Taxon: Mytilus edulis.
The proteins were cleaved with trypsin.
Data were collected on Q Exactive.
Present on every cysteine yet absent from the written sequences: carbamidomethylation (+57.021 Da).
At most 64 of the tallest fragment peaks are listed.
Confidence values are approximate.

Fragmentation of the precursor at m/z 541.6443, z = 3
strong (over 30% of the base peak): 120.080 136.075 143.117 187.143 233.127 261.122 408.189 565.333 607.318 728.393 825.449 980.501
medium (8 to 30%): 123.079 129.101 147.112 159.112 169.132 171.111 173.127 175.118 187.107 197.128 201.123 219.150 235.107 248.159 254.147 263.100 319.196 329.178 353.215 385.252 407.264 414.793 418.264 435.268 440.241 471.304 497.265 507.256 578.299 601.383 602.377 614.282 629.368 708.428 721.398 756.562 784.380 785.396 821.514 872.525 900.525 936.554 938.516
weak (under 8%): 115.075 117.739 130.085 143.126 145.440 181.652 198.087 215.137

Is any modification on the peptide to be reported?
None.

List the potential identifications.
GITVQSVLPYFVATK (confident, 99%)

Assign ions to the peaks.
| m/z | ion |
|---|---|
| 147.112 | y1 |
| 248.159 | y2 |
| 319.196 | y3 |
| 418.264 | y4 |
| 565.333 | y5 |
| 728.393 | y6 |
| 825.449 | y7 |
| 171.111 | b2 |
| 129.101 | y1-H2O |
| 130.085 | y1-NH3 |
| 201.123 | y4-NH3²⁺ |
| 254.147 | b3-H2O |
| 353.215 | b4-H2O |
| 143.117 | a2 |
| 329.178 | internal-TVQ |
| 408.189 | internal-PYF |
| 507.256 | internal-PYFV |
| 120.080 | imm. F |
| 136.075 | imm. Y |

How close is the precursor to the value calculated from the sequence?
The m/z should be 541.6433 in theory, so the error is +1.9 ppm.

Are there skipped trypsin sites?
Zero missed sites.